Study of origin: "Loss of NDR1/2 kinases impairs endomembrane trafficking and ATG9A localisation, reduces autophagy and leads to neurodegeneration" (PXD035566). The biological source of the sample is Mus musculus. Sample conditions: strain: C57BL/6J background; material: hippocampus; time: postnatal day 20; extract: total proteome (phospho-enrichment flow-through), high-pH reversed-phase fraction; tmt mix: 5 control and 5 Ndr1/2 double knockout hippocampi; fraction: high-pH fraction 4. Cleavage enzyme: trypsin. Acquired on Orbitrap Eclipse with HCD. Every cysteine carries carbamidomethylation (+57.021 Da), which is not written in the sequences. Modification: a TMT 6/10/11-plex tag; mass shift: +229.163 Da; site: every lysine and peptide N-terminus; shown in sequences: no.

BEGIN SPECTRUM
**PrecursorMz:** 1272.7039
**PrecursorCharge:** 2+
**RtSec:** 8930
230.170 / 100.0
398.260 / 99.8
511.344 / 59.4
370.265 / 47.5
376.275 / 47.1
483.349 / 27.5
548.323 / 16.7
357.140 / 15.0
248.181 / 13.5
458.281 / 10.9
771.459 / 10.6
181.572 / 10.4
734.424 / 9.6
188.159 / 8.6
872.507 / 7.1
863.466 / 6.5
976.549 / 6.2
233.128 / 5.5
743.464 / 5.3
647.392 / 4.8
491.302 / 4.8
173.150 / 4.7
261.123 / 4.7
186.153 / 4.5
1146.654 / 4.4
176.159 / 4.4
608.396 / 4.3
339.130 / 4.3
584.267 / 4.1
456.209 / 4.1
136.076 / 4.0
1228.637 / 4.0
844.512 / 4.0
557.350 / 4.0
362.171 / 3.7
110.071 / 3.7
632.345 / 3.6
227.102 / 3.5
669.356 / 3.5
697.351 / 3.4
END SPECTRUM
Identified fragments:
230.170	cleaved tag
398.260	b2
511.344	b3
370.265	a2
376.275	y1
483.349	a3
548.323	y3
357.140	int(PGSD)
771.459	b5
734.424	y5
872.507	b6
863.466	y6
976.549	y7
233.128	int(PY-CO)
743.464	a5
647.392	y4
491.302	y2
261.123	int(PY)
1146.654	y9
608.396	b4
456.209	int(PGSDV)
136.076	Imm-Y
1228.637	b10
844.512	a6
362.171	int(PYT)
Peptide: PALPYTPGSDVAGIIESVGDK, 0.99
PTMs: only the fixed ones | Chemical formula: C109[13C]8H188N24[15N]2O36 | Calculated monoisotopic mass: 2543.3889 Da | Matched intensity: 85% | Backbone bonds with an ion: 14 of 20 | Taxon: Mus musculus | Measured neutral mass: 2543.393 Da | Order not shown by the fragments: P1-A2, P7-D10, V11-A12, G13-I14